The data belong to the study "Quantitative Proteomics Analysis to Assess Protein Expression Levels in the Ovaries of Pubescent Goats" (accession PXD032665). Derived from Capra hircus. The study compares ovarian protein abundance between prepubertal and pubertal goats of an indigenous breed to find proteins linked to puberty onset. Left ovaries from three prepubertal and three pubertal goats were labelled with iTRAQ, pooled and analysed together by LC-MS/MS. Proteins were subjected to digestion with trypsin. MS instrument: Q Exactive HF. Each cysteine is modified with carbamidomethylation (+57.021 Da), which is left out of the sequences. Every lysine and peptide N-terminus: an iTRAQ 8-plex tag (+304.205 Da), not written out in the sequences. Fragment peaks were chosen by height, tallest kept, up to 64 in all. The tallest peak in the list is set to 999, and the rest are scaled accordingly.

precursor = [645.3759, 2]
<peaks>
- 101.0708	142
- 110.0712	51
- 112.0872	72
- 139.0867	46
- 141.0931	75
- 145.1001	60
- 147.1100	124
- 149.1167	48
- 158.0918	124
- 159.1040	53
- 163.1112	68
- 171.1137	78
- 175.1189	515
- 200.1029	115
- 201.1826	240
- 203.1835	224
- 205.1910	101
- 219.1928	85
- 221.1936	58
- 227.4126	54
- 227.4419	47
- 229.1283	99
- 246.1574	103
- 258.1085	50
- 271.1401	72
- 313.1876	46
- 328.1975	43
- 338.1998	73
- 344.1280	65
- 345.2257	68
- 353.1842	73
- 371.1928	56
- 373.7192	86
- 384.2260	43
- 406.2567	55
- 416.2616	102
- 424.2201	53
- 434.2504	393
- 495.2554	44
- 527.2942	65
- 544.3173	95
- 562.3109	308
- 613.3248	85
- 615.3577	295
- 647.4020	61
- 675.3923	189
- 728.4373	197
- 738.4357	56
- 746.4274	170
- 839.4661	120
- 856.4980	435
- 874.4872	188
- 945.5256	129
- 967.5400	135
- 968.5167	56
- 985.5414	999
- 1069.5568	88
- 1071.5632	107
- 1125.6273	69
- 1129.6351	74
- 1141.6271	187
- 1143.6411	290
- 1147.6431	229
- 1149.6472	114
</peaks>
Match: EQLAQAVAR [0.99]
Modifications: only the fixed ones | Elemental formula: C48[13C]7H96N17[15N]O17 | Bonds covered: 8 of 8 | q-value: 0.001
Explained peaks:
  101.07 imm Q
  112.09 imm R-NH3
  158.09 y1-NH3
  171.11 int. AV
  175.12 y1
  200.10 int. AQ
  229.13 y2-NH3
  246.16 y2
  271.14 int. AQA
  313.19 int. QLA
  328.20 y3-NH3
  345.23 y3
  406.26 a1
  416.26 y4
  434.25 b1
  527.29 y5-NH3
  544.32 y5
  562.31 b2
  615.36 y6
  647.40 a3
  675.39 b3
  728.44 y7
  746.43 b4
  839.47 y8-NH3
  856.50 y8
  874.49 b5
  945.53 b6